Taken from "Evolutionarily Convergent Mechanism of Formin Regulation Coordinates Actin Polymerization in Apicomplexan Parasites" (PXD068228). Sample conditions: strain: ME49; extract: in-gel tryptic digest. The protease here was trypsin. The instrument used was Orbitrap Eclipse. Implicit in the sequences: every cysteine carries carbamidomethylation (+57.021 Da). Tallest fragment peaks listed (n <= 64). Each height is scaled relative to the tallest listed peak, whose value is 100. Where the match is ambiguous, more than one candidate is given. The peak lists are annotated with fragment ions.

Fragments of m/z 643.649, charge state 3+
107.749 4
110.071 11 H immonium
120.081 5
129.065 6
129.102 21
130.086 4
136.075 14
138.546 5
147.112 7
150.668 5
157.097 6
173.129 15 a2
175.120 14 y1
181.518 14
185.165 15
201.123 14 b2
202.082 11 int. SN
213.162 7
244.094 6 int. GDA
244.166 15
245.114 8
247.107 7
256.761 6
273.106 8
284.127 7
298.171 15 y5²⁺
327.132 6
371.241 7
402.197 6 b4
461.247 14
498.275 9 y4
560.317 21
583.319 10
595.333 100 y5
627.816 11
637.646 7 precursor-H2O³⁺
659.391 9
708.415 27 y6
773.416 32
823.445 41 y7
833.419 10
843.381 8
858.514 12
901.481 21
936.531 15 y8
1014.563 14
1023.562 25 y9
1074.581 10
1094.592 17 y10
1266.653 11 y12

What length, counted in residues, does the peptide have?
19 residues long.

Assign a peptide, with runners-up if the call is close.
LSNSSSSGDASLDIPSHVR [99%]